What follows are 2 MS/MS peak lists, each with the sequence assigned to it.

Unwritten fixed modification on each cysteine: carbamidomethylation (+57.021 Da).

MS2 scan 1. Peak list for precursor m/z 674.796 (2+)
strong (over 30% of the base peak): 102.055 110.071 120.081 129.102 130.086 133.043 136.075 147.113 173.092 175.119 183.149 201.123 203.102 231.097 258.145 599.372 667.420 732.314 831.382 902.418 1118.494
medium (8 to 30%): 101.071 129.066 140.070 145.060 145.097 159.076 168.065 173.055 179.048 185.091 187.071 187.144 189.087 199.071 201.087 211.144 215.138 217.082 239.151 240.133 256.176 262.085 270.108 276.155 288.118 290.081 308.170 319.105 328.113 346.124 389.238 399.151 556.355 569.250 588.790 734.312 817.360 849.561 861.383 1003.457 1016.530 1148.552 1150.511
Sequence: TEDTAVYYCAR
Match confidence: almost certain, 99%
Modifications: only the fixed ones
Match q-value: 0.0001
Order not shown by the fragments: T1-E2, Y8-A10
Annotated peaks: [(102.055, "E immonium"), (133.043, "C(cam) immonium"), (136.075, "Y immonium"), (175.119, "y1"), (203.102, "a2"), (231.097, "b2"), (270.108, "DTA-H2O internal"), (288.118, "DTA internal"), (328.113, "b3-H2O"), (346.124, "b3"), (569.250, "y4"), (732.314, "y5"), (831.382, "y6"), (902.418, "y7"), (1003.457, "y8"), (1118.494, "y9")]

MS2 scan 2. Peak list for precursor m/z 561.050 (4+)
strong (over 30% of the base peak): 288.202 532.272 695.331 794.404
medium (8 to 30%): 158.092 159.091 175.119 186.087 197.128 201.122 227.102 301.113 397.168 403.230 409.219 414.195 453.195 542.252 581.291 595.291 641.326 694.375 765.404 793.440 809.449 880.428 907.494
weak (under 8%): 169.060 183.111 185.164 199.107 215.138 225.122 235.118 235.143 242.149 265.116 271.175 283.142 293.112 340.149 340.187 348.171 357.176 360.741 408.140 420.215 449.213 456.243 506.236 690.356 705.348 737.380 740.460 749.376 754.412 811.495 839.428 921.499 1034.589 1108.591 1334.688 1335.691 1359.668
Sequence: NADLQVLKPEPELVYEDLR
Match confidence: almost certain, 99%
Modifications: none
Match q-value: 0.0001
Order not shown by the fragments: N1-A2, P9-E10, P11-E12
Annotated peaks: [(158.092, "a2"), (169.060, "b2-NH3"), (175.119, "y1"), (186.087, "b2"), (199.107, "PE-CO internal"), (227.102, "PE internal"), (242.149, "LQ internal"), (265.116, "YE-CO internal"), (271.175, "y2-NH3"), (288.202, "y2"), (293.112, "YE internal"), (301.113, "b3"), (340.187, "PEL internal"), (348.171, "y5^2"), (357.176, "DLQ internal"), (397.168, "b4-NH3"), (403.230, "y3"), (408.140, "YED internal"), (414.195, "b4"), (453.195, "PEPE internal"), (456.243, "DLQV internal"), (532.272, "y4"), (542.252, "b5"), (641.326, "b6"), (695.331, "y5"), (737.380, "b7-NH3"), (754.412, "b7"), (765.404, "b14-NH3^2"), (794.404, "y6"), (907.494, "y7"), (1108.591, "b10"), (1334.688, "b12"), (1335.691, "b12+i"), (1359.668, "y11")]

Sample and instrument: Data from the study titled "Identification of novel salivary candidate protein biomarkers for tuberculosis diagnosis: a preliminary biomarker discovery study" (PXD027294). The sample was taken from Homo sapiens. Salivary proteins methanol/chloroform precipitated, FASP trypsin digestion, C18 desalting; nanoLC C18 (60 min 6-40% acetonitrile gradient) on Q Exactive Orbitrap, top-10 data-dependent acquisition, positive mode. Sample details: material: saliva. Digestion: trypsin. The measurements used Q Exactive as the mass spectrometer and HCD for fragmentation.